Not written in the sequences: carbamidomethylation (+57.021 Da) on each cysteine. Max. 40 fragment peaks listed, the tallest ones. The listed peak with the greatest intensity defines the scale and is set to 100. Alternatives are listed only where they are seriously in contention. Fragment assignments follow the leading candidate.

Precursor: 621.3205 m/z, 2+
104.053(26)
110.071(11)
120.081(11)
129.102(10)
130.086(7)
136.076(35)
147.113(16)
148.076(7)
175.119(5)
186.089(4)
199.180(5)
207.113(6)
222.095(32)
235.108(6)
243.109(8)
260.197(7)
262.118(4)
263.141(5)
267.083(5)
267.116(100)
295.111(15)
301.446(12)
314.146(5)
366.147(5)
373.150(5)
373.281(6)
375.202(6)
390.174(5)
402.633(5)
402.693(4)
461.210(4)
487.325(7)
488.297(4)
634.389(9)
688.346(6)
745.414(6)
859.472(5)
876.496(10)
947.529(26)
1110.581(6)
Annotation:
- 104.05: Imm-M
- 120.08: Imm-F
- 129.10: y1-H2O
- 130.09: y1-NH3
- 136.08: Imm-Y
- 147.11: y1
- 186.09: int(AN)
- 207.11: int(YA-CO)
- 235.11: int(YA)
- 243.11: int(NQ)
- 260.20: y2
- 262.12: int(FN)
- 267.12: a2
- 295.11: b2
- 314.15: int(ANQ)
- 366.15: b3
- 373.28: y3
- 375.20: int(FNL)
- 487.33: y4
- 634.39: y5
- 745.41: y6-NH3
- 859.47: y7-NH3
- 876.50: y7
- 947.53: y8
- 1110.58: y9
Proposed peptide: MYANQFNLLK, probability 99%
Molecular formula: C57H88N14O15S
Calculated mass: 1240.6274 Da
Explained intensity: 75%
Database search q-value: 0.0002

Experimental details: The sample was prepared from Sus scrofa domesticus. Digestion was done with trypsin. Spectra were recorded on Q Exactive HF using HCD fragmentation.